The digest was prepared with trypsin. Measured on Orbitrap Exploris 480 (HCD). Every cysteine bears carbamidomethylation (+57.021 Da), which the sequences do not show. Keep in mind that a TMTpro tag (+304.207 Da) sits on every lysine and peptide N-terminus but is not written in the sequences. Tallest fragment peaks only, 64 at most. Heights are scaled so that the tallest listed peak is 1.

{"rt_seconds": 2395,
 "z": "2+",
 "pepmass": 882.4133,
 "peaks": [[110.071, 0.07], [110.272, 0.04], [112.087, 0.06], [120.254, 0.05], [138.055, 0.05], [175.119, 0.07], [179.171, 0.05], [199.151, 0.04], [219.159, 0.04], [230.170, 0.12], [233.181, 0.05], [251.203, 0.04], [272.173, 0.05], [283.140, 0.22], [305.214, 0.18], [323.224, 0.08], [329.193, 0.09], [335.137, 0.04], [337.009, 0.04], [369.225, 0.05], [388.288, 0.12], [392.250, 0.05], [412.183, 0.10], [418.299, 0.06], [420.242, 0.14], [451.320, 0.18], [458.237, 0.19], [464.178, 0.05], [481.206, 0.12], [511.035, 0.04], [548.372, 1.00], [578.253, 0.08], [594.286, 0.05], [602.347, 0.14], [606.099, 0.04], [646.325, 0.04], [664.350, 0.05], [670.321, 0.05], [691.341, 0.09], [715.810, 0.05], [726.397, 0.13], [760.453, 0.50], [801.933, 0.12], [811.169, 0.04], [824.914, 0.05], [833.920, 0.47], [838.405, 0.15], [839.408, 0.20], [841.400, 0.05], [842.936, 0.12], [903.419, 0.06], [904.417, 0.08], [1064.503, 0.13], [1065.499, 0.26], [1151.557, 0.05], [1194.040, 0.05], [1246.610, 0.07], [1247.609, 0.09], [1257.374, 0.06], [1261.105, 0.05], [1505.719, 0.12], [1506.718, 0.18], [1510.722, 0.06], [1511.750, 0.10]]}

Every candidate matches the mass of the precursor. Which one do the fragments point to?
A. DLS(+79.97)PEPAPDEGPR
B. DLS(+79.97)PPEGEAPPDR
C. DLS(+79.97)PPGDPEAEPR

It's A: DLS(+79.97)PEPAPDEGPR. Number of matched b and y ions: 8 for A, 3 for B and 4 for C.

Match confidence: 99%
Labelled peaks: 112.087 imm. R-NH3, 175.119 y1, 272.173 y2, 305.214 cleaved tag, 329.193 y3, 392.250 a1, 420.242 b1, 458.237 y4, 602.347 b3-H3PO4, 670.321 y6, 838.405 y8, 1064.503 y10, 1246.610 y12-H3PO4, 1247.609 y12-H3PO4 13C